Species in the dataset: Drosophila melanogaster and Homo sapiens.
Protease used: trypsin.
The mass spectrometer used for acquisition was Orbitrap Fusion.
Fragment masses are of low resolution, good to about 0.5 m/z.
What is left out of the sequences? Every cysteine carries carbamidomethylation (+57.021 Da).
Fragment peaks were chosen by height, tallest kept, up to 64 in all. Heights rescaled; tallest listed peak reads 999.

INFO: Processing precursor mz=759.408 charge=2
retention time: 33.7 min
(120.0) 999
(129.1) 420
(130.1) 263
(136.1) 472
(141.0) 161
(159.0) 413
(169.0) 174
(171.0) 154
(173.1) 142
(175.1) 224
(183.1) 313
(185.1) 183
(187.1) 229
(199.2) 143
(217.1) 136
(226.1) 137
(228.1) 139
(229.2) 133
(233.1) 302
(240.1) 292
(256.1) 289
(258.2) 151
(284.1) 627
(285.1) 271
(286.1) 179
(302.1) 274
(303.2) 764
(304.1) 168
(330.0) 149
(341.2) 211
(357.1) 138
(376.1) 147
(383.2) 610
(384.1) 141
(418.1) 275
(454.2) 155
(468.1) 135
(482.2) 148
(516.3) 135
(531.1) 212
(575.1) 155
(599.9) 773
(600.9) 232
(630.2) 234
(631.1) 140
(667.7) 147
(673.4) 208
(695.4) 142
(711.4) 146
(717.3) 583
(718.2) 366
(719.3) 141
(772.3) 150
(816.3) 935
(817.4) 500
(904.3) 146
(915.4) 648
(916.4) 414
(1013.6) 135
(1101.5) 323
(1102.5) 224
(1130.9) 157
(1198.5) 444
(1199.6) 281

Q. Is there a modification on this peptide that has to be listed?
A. No modifications to list.

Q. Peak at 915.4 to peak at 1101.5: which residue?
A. The step is 186.1; tryptophan (W) has residue mass 186.1 and matches it.

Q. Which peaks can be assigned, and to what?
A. 175.1 is y1 | 303.2 is y2 | 418.1 is y3 | 531.1 is y4 | 630.2 is y5 | 717.3 is y6 | 816.3 is y7 | 915.4 is y8 | 1101.5 is y9 | 1198.5 is y10 | 599.9 is y10^2 | 673.4 is y11^2 | 173.1 is b2 | 302.1 is b3-18 | 575.1 is a5 | 120.0 is imm F | 159.0 is imm W | 817.4 is y7 isotope | 916.4 is y8 isotope | 1102.5 is y9 isotope | 1199.6 is y10 isotope

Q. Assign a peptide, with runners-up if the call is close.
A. ATFPWVVSVLDQR
Certainty: confident

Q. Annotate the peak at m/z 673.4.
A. The peak at m/z 673.4 is the ion y11^2, which here means the last 11 residues (FPWVVSVLDQR), charge 2+.

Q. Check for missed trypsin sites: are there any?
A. None.

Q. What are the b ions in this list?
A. b2.